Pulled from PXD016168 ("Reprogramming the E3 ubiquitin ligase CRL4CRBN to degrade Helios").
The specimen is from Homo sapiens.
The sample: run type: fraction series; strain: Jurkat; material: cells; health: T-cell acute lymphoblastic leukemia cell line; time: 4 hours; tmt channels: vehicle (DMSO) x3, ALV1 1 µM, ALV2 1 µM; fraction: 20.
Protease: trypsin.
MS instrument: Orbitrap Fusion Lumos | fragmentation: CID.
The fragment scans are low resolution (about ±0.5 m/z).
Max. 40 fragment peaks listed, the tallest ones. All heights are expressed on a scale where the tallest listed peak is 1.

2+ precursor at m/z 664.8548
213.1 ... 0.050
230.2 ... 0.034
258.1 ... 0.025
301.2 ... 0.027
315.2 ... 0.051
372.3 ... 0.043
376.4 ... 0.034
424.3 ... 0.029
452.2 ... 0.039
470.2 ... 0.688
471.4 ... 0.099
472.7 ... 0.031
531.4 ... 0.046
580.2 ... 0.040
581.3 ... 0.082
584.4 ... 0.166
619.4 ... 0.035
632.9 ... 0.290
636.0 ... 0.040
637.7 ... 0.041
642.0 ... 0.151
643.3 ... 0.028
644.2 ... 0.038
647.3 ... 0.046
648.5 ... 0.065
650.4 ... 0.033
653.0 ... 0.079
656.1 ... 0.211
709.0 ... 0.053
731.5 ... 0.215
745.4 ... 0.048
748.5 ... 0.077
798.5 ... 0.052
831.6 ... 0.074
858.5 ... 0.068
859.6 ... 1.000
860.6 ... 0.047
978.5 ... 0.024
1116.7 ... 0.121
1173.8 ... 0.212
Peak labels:
213.1	y2
301.2	b1
372.3	b2
452.2	y4-H2O
470.2	y4
471.4	b3
581.3	y5-NH3
584.4	b4
656.1	prec-H2O^2
731.5	b5
745.4	y6
831.6	a6
858.5	y7
859.6	b6
860.6	b6 M+1
1116.7	b8
1173.8	b9
ID: (+229.16)-AAVLFQPC(+57.02)GH (99%)
Modifications: a TMT 6/10/11-plex tag on the N-terminus and carbamidomethylation on C8; Explained intensity: 70%; Bond coverage: 8 of 9; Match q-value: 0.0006; Protein: E3 ubiquitin-protein ligase MIB1 (MIB1, Q86YT6); Residues: 874-883